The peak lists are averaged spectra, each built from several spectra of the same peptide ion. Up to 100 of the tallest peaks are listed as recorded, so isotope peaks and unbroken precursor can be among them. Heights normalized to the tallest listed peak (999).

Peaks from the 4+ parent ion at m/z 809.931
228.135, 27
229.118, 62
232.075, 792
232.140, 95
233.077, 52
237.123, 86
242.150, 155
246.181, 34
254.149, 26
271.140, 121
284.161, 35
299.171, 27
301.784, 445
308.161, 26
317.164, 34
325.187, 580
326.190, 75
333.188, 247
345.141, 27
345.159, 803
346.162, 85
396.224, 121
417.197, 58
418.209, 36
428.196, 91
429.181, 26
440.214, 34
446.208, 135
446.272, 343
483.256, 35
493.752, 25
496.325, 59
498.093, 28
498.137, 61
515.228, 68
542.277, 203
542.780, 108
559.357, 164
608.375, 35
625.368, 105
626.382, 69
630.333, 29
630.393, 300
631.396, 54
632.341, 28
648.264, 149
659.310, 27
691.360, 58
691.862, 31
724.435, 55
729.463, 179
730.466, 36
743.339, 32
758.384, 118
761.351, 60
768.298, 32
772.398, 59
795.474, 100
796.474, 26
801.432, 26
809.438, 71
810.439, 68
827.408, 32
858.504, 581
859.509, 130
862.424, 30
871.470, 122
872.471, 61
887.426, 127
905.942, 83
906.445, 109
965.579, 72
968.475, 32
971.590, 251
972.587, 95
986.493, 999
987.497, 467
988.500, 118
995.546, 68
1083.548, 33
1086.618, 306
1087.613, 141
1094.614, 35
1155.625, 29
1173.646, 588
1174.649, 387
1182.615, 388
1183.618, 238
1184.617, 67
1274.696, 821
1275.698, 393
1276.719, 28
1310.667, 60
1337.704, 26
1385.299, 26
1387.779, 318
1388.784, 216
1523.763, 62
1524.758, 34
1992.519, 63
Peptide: LQTLGLTQGTVVTISAEGEDEQK[Carbamyl]AVEHLVK
Certainty: 90%
Modifications: carbamylation on K23; Chemical formula: C139H234N38O50; Monoisotopic mass: 3235.6936 Da; Explained intensity: 13%; Source protein: Phosphocarrier protein HPr (ptsH, P0AA04); Location: 50-79; Protein's organism: Escherichia coli
Identified fragments:
  242.150 b2
  246.181 y2
  325.187 b3-H2O
  326.190 b3-H2O 13C
  496.325 y4
  608.375 b6-H2O
  625.368 y5
  626.382 b6
  724.435 y6
  795.474 y7
  796.474 y7 13C
  827.408 y14++
  906.445 y16++
  995.546 b10-H2O
  1182.615 y22-H2O++

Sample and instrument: The sample material stems from Escherichia coli. The peptide ions were fragmented by HCD.